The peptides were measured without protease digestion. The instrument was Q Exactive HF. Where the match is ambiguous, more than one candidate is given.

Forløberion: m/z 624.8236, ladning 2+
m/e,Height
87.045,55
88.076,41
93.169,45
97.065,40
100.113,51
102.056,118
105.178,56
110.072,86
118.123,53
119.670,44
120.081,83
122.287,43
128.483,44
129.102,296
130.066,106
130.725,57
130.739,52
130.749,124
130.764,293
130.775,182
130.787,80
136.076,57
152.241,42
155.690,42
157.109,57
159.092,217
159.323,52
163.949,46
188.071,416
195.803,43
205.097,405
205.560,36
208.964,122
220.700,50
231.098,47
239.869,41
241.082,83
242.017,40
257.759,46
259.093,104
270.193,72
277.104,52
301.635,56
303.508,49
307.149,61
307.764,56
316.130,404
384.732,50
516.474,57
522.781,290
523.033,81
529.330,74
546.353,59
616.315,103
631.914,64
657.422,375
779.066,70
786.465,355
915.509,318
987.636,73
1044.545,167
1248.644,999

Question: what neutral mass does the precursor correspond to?
By the relation M = (m/z − 1.00728) × 2, M is 1247.633 Da.

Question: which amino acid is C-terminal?
Tryptophan (W).

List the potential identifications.
RLKMKEEEW
Chance of being right: 99%

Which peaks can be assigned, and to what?
y1 = 205.10; b2 = 270.19; b4 = 529.33; b5 = 657.42; b6 = 786.47; b7 = 915.51; b8 = 1044.55; b8 2+ = 522.78; y2-H2O = 316.13; b6-H2O 2+ = 384.73; parent-NH3 2+ = 616.32; parent = 1248.64; Imm-E = 102.06; Imm-W = 159.09

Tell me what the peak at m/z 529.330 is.
The peak at m/z 529.330 comes from b4, that is, the first 4 residues (RLKM), charge 1+.

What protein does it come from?
Paired amphipathic helix protein Sin3a (SIN3A, Q96ST3), residues 698 to 706.

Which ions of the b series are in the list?
b2, b4, b5, b6, b7 and b8.

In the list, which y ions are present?
y1.